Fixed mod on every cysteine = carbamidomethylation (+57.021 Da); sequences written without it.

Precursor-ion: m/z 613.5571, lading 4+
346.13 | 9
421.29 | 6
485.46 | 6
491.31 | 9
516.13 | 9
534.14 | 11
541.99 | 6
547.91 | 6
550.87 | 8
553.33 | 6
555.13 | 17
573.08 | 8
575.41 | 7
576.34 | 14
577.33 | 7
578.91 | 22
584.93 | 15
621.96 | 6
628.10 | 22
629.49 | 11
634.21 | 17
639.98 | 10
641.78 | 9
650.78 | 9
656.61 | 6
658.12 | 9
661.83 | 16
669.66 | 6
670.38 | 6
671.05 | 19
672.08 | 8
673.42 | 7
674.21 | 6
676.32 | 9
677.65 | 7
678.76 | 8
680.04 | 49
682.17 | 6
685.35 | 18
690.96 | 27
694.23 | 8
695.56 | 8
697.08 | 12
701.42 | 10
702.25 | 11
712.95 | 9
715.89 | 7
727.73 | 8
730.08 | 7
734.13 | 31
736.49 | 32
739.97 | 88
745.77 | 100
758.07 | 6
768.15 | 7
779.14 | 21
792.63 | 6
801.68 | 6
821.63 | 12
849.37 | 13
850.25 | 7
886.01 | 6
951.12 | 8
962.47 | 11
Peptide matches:
1. DTFGIEEGLMTTVHATTATQKTV (prob. 99%)
Modified residues: none | Chemical formula: C105H171N27O38S | Calculated monoisotopic mass: 2450.1999 Da | Precursor mass error: -0.2 ppm | Bonds covered: 8 of 22 | Residues whose order the peaks leave open: D1-G4, E6-G8, V13-A18, T19-V23
Fragment ions:
346.13 | 9 <b3-H2O>
421.29 | 6 <b4>
485.46 | 6 <n/a>
491.31 | 9 <n/a>
516.13 | 9 <n/a>
534.14 | 11 <b5>
541.99 | 6 <n/a>
547.91 | 6 <n/a>
550.87 | 8 <n/a>
553.33 | 6 <n/a>
555.13 | 17 <n/a>
573.08 | 8 <n/a>
575.41 | 7 <n/a>
576.34 | 14 <y5>
577.33 | 7 <y5 iso1>
578.91 | 22 <y11 2+>
584.93 | 15 <n/a>
621.96 | 6 <n/a>
628.10 | 22 <n/a>
629.49 | 11 <y12 2+>
634.21 | 17 <n/a>
639.98 | 10 <n/a>
641.78 | 9 <n/a>
650.78 | 9 <n/a>
656.61 | 6 <n/a>
658.12 | 9 <n/a>
661.83 | 16 <n/a>
669.66 | 6 <n/a>
670.38 | 6 <n/a>
671.05 | 19 <n/a>
672.08 | 8 <n/a>
673.42 | 7 <n/a>
674.21 | 6 <n/a>
676.32 | 9 <n/a>
677.65 | 7 <n/a>
678.76 | 8 <n/a>
680.04 | 49 <y13 2+>
682.17 | 6 <n/a>
685.35 | 18 <n/a>
690.96 | 27 <n/a>
694.23 | 8 <n/a>
695.56 | 8 <n/a>
697.08 | 12 <n/a>
701.42 | 10 <n/a>
702.25 | 11 <n/a>
712.95 | 9 <n/a>
715.89 | 7 <n/a>
727.73 | 8 <n/a>
730.08 | 7 <n/a>
734.13 | 31 <n/a>
736.49 | 32 <y14-H2O 2+>
739.97 | 88 <n/a>
745.77 | 100 <y14 2+ or y21 3+>
758.07 | 6 <n/a>
768.15 | 7 <n/a>
779.14 | 21 <n/a>
792.63 | 6 <n/a>
801.68 | 6 <n/a>
821.63 | 12 <y16-H2O 2+>
849.37 | 13 <b8>
850.25 | 7 <b8 iso1>
886.01 | 6 <n/a>
951.12 | 8 <n/a>
962.47 | 11 <b9>

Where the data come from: The material is from Schizosaccharomyces pombe OY26. The sample: strain: oy26; material: whole cell lysate; extract: in-gel digest with AspN. Protease used: Asp-N. Spectra were recorded on LTQ Orbitrap Elite using CID fragmentation. Fragment masses are of low resolution, good to about 0.5 m/z.